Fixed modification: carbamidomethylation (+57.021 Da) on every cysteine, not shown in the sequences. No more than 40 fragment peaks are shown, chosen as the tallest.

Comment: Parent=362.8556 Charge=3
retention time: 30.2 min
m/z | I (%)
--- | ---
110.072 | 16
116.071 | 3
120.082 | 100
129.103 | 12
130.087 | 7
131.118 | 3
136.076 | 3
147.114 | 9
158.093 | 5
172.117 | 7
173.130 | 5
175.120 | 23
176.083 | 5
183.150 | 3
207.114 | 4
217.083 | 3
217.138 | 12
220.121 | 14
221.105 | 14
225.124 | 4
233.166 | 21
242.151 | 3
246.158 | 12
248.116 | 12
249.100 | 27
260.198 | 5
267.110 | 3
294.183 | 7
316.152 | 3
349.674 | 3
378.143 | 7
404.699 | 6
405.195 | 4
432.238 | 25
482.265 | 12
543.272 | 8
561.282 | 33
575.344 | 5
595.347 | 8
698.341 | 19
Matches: {"FIQHEWAR": "favoured, 70%", "FLQHEWAR": "outside chance, 25%"}
These differ only by I and L, which have the same mass.
Assignments (top candidate): 110.072 = imm H, 120.082 = imm F, 158.093 = y1-NH3, 175.120 = y1, 233.166 = a2, 242.151 = internal-IQ, 246.158 = y2, 249.100 = internal-HE-H2O, 267.110 = internal-HE, 349.674 = y5++, 404.699 = y6-H2O++, 405.195 = y6-NH3++, 432.238 = y3, 543.272 = y4-H2O, 561.282 = y4, 698.341 = y5

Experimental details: Biological source: Homo sapiens. Tandem mass spectra were obtained by HCD.